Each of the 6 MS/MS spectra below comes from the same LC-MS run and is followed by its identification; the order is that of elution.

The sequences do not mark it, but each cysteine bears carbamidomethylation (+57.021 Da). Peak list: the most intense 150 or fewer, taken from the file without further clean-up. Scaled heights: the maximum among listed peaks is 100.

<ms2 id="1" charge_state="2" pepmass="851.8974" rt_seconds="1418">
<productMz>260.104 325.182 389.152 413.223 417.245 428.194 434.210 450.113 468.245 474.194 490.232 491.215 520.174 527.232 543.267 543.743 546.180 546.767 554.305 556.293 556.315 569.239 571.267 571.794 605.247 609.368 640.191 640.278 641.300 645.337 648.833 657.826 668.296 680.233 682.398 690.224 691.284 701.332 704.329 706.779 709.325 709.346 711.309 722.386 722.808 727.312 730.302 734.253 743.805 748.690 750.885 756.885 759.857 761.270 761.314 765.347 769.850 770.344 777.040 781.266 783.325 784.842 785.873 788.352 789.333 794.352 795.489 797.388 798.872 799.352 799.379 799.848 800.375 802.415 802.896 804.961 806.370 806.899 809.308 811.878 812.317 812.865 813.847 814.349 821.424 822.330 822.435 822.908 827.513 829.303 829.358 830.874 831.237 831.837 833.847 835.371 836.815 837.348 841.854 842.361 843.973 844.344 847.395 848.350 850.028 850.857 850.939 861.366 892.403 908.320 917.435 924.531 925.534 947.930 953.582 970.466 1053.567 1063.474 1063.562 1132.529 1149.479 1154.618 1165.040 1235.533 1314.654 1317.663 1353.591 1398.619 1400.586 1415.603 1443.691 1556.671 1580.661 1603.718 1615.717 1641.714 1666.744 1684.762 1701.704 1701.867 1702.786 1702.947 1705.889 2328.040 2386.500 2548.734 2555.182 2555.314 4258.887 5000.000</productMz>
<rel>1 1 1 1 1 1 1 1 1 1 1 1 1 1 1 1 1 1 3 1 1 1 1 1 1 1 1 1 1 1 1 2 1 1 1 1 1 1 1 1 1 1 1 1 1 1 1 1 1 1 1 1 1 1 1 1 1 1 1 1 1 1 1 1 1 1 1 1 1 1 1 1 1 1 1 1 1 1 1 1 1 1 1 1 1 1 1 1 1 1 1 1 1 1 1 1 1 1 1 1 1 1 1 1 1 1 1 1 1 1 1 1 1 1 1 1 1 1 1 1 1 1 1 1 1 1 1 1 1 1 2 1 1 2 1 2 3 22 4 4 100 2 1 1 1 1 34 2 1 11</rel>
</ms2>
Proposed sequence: VCECTEELKHELR
Reliability: 0.90
Chemical formula: C69H115N21O25S2
Precursor mass error: -0.7 ppm
Labelled peaks: 260.104: b2; 389.152: b3; 417.245: y3; 554.305: y4; 648.833: y10-H2O++; 657.826: y10++; 682.398: y5; 761.270: b6-H2O; 795.489: y6; 908.320: b7; 924.531: y7; 925.534: y7 M+1; 1053.567: y8; 1149.479: b9; 1154.618: y9; 1314.654: y10; 1415.603: b11; 1443.691: y11; 1603.718: y12; 1702.786: precursor

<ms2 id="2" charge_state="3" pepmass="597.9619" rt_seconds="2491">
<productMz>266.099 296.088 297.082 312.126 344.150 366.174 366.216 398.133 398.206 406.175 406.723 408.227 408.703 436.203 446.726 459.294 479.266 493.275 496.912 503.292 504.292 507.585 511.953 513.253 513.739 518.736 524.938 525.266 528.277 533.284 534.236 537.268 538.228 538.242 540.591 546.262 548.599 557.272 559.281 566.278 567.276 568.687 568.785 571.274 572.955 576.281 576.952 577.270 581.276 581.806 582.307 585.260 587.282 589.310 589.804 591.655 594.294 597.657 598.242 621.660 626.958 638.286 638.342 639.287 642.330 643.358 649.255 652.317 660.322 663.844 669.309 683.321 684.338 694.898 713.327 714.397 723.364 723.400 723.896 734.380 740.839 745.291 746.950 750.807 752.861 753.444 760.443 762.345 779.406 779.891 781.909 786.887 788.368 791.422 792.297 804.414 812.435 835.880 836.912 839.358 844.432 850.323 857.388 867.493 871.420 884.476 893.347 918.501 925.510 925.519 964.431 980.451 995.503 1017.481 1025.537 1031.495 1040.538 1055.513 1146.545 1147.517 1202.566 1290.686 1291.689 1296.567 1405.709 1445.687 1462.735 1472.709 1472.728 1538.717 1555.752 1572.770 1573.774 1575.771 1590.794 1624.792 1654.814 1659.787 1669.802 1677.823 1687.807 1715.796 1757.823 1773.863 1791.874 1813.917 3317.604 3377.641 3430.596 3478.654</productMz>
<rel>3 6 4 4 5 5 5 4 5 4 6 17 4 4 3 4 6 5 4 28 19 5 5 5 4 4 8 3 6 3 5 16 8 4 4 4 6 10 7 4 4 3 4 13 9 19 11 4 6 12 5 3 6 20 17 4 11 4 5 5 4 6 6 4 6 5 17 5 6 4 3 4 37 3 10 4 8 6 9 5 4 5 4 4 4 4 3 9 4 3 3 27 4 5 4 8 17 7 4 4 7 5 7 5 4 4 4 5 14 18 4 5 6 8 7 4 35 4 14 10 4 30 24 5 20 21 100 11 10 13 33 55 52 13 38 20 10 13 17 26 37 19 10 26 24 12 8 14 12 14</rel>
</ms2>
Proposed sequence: NSQGDLHDIKFEFNK
Reliability: 0.99
Chemical formula: C79H118N22O26
Precursor mass error: +2.8 ppm
Labelled peaks: 312.126: b3-H2O; 398.206: y6-NH3++; 406.723: y6++; 408.227: y3; 479.266: LHDI internal; 537.268: y4; 538.228: FEFN internal; 546.262: b10-NH3++; 589.310: y9++; 684.338: y5; 723.364: y12-NH3++; 786.887: y13-H2O++; 812.435: y6; 850.323: b8-NH3; 925.510: y7; 980.451: b9; 1040.538: y8; 1290.686: y10; 1291.689: y10 M+1; 1405.709: y11; 1445.687: y12-NH3; 1462.735: y12; 1572.770: y13-H2O; 1573.774: y13-H2O M+1; 1590.794: y13; 1659.787: y14-H2O; 1677.823: y14; 1791.874: precursor

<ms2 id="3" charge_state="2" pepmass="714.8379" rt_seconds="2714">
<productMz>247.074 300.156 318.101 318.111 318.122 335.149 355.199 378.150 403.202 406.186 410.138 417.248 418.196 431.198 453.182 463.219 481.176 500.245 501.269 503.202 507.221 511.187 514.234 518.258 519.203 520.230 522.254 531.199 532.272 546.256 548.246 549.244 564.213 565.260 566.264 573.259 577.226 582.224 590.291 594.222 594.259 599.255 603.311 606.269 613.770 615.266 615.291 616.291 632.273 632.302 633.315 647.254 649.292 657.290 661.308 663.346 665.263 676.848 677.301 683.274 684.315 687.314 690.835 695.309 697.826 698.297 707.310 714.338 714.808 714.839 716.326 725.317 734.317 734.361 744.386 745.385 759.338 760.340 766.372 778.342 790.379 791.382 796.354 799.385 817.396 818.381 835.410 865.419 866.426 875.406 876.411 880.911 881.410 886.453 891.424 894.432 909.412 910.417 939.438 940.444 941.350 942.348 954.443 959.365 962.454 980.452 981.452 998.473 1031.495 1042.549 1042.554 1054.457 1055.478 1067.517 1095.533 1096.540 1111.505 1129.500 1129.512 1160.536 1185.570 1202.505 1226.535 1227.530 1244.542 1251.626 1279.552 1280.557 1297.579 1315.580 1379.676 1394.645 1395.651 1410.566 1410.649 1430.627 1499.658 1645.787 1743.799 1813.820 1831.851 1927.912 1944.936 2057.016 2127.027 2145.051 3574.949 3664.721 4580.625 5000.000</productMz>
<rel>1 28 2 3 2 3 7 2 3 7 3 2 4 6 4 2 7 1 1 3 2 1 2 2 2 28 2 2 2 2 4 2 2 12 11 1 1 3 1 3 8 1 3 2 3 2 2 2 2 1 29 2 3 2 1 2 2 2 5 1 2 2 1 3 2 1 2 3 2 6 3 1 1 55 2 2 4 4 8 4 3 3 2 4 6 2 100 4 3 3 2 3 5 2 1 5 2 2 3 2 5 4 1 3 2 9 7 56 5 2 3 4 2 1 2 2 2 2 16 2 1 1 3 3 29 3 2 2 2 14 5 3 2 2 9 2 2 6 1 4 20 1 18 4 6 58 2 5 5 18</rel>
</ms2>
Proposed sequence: IADMYTTLNACR
Reliability: 0.99
Chemical formula: C59H97N17O20S2
Precursor mass error: +5.3 ppm
Labelled peaks: 247.074: DM internal; 300.156: b3; 318.111: ADM internal; 318.122: y2-NH3; 335.149: y2; 403.202: a4; 406.186: y3; 410.138: DMY internal; 431.198: b4; 481.176: ADMY internal; 503.202: y4-NH3; 511.187: DMYT internal; 520.230: y4; 565.260: y9++; 566.264: a5; 594.259: b5; 613.770: y10-H2O++; 633.315: y5; 649.292: y11-H2O++; 677.301: b6-H2O; 695.309: b6; 714.839: precursor++; 734.361: y6; 778.342: b7-H2O; 796.354: b7; 817.396: y7-H2O; 818.381: y7-NH3; 835.410: y7; 891.424: b8-H2O; 998.473: y8; 1111.505: y9-H2O; 1129.512: y9; 1226.535: y10-H2O; 1227.530: y10-H2O M+1; 1244.542: y10; 1315.580: y11

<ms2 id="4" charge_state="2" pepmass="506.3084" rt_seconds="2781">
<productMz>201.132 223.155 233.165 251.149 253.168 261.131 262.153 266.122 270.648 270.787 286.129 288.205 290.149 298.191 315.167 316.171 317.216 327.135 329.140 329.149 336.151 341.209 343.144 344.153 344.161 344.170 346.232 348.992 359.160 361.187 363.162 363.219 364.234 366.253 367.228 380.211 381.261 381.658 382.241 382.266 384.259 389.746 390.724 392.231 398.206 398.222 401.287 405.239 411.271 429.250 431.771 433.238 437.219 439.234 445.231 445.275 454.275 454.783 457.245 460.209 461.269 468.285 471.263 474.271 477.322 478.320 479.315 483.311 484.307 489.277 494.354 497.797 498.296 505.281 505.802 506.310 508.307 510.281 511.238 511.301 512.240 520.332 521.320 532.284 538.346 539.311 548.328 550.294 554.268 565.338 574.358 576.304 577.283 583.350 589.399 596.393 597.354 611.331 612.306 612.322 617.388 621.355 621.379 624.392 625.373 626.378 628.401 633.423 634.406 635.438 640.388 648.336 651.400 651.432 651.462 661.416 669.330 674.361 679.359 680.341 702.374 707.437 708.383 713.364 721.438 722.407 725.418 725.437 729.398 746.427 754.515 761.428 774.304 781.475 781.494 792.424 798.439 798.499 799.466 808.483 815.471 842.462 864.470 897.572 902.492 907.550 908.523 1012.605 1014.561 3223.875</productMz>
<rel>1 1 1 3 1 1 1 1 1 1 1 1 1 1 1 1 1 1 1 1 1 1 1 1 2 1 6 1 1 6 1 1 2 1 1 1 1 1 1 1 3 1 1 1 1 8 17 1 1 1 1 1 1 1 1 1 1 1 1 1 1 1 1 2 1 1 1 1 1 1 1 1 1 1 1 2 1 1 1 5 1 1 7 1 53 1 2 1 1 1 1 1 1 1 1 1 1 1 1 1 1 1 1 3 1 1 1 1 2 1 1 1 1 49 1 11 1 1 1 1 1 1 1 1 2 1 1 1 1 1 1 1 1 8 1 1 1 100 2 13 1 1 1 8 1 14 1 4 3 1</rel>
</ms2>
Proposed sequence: NVFLHILR
Reliability: 0.99
Chemical formula: C48H78N14O10
Precursor mass error: -0.3 ppm
Labelled peaks: 223.155: LH-CO internal; 251.149: LH internal; 288.205: y2; 344.161: b3-NH3; 361.187: b3; 364.234: LHI internal; 384.259: y3-NH3; 398.222: FLH internal; 401.287: y3; 457.245: b4-NH3; 474.271: b4; 477.322: LHIL internal; 497.797: precursor-NH3++; 498.296: precursor-NH3++ M+1; 506.310: precursor++; 511.301: FLHI internal; 520.332: y4-H2O; 521.320: y4-NH3; 538.346: y4; 611.331: b5; 634.406: y5-NH3; 651.432: y5; 781.475: y6-NH3; 798.499: y6; 897.572: y7

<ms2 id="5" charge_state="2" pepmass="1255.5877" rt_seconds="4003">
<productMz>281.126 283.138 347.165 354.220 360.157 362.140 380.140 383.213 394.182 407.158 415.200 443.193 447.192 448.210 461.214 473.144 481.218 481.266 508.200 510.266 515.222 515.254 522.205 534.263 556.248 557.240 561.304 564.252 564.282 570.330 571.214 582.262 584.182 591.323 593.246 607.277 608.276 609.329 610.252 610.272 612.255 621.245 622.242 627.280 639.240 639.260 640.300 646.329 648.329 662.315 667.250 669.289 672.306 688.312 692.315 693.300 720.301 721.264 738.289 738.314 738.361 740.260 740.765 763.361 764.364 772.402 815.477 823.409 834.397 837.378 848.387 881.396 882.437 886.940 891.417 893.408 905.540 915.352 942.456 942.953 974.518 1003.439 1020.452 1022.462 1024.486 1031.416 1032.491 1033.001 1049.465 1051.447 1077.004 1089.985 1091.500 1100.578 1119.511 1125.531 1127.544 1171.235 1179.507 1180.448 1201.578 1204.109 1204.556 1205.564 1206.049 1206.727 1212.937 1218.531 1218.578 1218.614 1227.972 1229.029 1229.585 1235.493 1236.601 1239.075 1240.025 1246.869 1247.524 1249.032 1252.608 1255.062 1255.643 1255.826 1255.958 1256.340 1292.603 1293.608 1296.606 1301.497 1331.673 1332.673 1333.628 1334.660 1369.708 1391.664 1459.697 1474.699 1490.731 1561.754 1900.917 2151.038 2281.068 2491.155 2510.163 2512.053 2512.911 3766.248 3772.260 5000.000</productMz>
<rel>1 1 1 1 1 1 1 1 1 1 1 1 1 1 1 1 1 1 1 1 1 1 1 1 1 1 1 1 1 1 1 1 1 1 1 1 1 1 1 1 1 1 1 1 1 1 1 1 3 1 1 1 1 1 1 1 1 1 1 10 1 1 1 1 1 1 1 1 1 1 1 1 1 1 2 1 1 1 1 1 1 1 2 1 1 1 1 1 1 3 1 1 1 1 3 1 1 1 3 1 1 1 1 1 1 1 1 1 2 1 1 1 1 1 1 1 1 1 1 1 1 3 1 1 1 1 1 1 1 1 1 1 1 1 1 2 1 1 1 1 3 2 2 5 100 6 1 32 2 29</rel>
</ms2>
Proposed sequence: VMESYQPNAVVLQCGADSLTGDR
Reliability: 0.99
Chemical formula: C104H168N30O38S2
Precursor mass error: +1.2 ppm
Labelled peaks: 347.165: y3; 360.157: b3; 447.192: b4; 448.210: y4; 561.304: y5; 582.262: a5; 610.252: b5; 648.329: y6; 720.301: b6-H2O; 738.314: b6; 763.361: y7; 764.364: y7 M+1; 834.397: y8; 886.940: y17++; 891.417: y9; 942.456: y18-NH3++; 942.953: y18-NH3++ M+1; 1003.439: b9-NH3; 1020.452: b9; 1032.491: y19++; 1033.001: y19++ M+1; 1051.447: y10; 1119.511: b10; 1179.507: y11; 1201.578: b11-NH3; 1206.049: y22++; 1218.578: b11; 1292.603: y12; 1293.608: y12 M+1; 1331.673: b12; 1332.673: b12 M+1; 1391.664: y13; 1490.731: y14; 1561.754: y15; 1900.917: y18; 2151.038: y20; 2510.163: precursor

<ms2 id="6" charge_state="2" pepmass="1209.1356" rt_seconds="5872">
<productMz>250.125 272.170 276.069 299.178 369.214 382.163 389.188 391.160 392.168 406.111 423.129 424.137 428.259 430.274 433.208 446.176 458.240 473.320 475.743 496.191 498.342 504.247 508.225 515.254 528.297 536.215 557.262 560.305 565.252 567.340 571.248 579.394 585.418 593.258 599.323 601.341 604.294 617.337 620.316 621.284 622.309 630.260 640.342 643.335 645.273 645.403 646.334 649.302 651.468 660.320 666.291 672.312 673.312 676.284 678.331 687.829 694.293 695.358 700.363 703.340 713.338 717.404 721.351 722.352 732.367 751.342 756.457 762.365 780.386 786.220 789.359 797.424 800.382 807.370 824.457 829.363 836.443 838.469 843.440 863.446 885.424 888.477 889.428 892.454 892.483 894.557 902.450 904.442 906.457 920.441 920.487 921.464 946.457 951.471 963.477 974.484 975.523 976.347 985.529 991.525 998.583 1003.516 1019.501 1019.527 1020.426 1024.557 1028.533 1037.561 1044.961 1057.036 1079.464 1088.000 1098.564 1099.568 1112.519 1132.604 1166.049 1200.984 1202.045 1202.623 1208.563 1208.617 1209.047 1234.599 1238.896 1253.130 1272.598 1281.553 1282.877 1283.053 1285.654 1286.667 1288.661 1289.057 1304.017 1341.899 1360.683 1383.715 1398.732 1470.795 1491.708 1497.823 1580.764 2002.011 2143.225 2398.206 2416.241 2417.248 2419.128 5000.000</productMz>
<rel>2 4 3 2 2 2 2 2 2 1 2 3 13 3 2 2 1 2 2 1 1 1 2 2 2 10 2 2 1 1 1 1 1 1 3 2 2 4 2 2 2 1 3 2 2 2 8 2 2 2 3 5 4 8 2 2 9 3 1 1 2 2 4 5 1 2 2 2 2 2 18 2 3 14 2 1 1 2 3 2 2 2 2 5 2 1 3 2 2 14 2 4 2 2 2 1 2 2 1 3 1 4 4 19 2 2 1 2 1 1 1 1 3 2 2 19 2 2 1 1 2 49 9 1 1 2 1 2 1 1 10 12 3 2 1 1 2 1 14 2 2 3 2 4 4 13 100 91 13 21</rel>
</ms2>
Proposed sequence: CDFIGTLIVLPDVSQLSMPGVR
Reliability: 0.90
Chemical formula: C107H177N27O32S2
Precursor mass error: +3.0 ppm
Labelled peaks: 276.069: b2; 423.129: b3; 428.259: y4; 433.208: DFIG internal; 508.225: a4; 536.215: b4; 643.335: y12++; 646.334: y6; 666.291: a6; 676.284: b6-H2O; 694.293: b6; 789.359: b7-H2O; 797.424: y15-NH3++; 807.370: b7; 892.454: a8; 902.450: b8-H2O; 920.441: b8; 991.525: a9; 1019.527: b9; 1132.604: b10; 1285.654: y12; 1286.667: y12 M+1; 1398.732: y13; 1497.823: y14; 2417.248: precursor

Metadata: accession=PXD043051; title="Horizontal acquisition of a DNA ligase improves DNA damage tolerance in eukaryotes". The sample comes from Adineta vaga. Experimental condition: material: whole animal soluble protein extract. Proteolysis: trypsin. Instrument: timsTOF Pro.